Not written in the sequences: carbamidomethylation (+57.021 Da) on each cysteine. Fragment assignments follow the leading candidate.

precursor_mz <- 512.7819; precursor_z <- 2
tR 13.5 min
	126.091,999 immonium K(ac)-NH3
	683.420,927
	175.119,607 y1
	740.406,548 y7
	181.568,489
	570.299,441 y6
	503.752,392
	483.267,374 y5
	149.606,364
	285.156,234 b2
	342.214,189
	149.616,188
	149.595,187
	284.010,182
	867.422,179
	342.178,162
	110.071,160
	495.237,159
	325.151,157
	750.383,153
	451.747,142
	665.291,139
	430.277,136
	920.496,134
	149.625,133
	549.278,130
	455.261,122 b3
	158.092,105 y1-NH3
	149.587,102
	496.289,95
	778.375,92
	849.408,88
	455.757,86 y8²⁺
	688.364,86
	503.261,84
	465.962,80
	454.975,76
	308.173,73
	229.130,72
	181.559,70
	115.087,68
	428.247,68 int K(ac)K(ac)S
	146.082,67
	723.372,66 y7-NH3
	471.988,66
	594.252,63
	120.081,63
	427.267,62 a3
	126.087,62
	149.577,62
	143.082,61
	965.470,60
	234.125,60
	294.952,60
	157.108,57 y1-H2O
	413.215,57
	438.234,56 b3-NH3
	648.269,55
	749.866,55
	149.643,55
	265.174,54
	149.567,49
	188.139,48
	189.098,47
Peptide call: NK(ac)K(ac)SPGGPR (confidence 90%)
Modifications: acetylation on K2 and acetylation on K3; Chemical formula: C43H73N15O14; Calculated monoisotopic mass: 1023.5461 Da; Precursor mass error: +3.0 ppm; Share of listed intensity explained: 36%; Protein match: Methionine aminopeptidase 1 (MAP1, Q01662)

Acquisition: Origin (species): Saccharomyces cerevisiae. Sample conditions: material: cells; medium: medium lacking leucine and uracil. Proteolysis: trypsin. Spectra from Orbitrap Eclipse, fragmentation method HCD.